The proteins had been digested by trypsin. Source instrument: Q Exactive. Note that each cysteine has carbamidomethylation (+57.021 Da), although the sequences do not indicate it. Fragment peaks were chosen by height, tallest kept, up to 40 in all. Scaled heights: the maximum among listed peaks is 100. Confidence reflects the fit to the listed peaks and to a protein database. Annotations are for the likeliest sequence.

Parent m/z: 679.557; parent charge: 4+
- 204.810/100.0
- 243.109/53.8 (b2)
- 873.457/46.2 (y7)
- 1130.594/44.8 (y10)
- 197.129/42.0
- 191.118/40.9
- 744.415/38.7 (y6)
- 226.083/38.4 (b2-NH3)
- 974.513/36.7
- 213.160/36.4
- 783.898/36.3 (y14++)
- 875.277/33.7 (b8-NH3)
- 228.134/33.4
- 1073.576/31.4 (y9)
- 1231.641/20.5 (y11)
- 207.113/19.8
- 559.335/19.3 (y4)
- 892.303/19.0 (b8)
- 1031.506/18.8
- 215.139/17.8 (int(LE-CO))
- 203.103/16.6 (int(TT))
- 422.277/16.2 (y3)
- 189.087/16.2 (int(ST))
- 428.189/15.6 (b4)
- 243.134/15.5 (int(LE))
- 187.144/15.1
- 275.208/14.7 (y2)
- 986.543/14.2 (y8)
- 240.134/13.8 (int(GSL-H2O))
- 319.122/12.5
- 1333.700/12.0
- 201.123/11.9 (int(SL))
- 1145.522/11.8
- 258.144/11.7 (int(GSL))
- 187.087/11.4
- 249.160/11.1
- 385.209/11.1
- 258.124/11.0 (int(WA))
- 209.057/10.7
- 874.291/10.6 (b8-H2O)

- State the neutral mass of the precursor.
  2714.199 Da = 4 × (m/z − 1.00728).

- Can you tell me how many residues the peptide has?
  The peptide is 24 residues long.

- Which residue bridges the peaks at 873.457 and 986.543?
  Observed difference: 113.086. Matching residue: leucine or isoleucine (L/I). Residue mass: 113.084.

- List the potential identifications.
  NQGQCGSCWAFSTTGSLEGQHFKK
Confidence in the match: almost certain, 99%